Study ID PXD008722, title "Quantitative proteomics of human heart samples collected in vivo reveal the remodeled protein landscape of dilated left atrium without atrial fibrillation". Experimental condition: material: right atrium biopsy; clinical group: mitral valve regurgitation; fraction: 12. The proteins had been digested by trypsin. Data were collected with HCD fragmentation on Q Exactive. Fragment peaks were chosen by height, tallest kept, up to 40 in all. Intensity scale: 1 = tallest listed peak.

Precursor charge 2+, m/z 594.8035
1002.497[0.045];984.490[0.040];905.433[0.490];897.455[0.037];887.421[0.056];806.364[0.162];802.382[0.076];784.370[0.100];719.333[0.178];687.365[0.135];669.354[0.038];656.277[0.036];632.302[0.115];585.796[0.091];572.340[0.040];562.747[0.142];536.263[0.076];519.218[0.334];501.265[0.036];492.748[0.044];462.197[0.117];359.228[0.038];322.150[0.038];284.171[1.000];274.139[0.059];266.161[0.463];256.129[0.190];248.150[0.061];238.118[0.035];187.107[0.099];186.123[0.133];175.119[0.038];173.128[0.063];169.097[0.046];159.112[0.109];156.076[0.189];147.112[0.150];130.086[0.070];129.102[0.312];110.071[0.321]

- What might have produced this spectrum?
  VSSLGKDW(diox)HK
Confidence: 90%
Other contenders: none in contention

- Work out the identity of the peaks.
  immonium H 110.071
y1-H2O 129.102
y1-NH3 130.086
y1 147.112
a2 159.112
b2-H2O 169.097
internal GK 186.123
b2 187.107
b3-H2O 256.129
y2-H2O 266.161
b3 274.139
y2 284.171
internal KDW(diox) 462.197
y8-H2O²⁺ 492.748
internal GKDW(diox) 519.218
y9-H2O²⁺ 536.263
b6 572.340
p-H2O²⁺ 585.796
b7-H2O 669.354
b7 687.365
y6-H2O 784.370
y6 802.382
b8-H2O 887.421
y7-H2O 897.455
b8 905.433
y8-H2O 984.490
y8 1002.497

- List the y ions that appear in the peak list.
  y1, y2, y6 and y8.